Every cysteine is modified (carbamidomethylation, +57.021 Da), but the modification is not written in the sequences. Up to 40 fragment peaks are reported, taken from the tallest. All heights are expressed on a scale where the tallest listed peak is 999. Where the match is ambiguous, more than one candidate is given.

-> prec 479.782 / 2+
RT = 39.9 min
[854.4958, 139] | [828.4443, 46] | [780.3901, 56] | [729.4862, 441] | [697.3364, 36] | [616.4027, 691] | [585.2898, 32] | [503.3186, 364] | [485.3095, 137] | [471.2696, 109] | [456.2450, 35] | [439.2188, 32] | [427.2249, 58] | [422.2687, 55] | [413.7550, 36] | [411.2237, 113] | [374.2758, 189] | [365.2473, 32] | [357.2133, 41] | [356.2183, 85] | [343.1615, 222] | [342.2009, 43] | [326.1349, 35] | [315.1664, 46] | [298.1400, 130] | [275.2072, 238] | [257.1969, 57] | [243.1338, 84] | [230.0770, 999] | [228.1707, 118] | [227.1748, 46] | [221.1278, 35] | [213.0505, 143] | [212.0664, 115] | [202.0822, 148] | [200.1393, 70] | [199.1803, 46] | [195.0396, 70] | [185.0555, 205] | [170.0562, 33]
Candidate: DNLLEVKK
Assignment confidence: 99%
Also possible: none close
Modifications: none; Chemical formula: C42H75N11O14; Intensity explained: 82%; Cleavages seen: 6 of 7; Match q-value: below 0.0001; From protein: Phenylalanine--tRNA ligase beta subunit (pheT, O67620); Location: 484-491; Organism: Aquifex aeolicus; Precursor neutral mass: 957.549 Da; Order not shown by the fragments: none
Fragment ions: LL-CO internal (199.1803); a2 (202.0822); b2-H2O (212.0664); b2-NH3 (213.0505); LL internal (227.1748); VK internal (228.1707); b2 (230.0770); LE internal (243.1338); y2-H2O (257.1969); y2 (275.2072); a3 (315.1664); b3-NH3 (326.1349); LEV internal (342.2009); b3 (343.1615); LLE internal (356.2183); EVK internal (357.2133); y6²⁺ (365.2473); y3 (374.2758); y7-NH3²⁺ (413.7550); y7²⁺ (422.2687); b4-NH3 (439.2188); b4 (456.2450); p-NH3²⁺ (471.2696); y4-H2O (485.3095); y4 (503.3186); b5 (585.2898); y5 (616.4027); y6 (729.4862)

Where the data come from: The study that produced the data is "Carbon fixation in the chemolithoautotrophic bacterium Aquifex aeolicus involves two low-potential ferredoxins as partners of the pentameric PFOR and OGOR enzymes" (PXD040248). Source species: Aquifex aeolicus. Sample details: strain: VF5; material: cells; medium: SME mineral medium with H2/CO2 and thiosulfate; time: late exponential phase; extract: soluble fraction. Protease for the digest: trypsin. MS2 spectra: HCD, acquired on Q Exactive.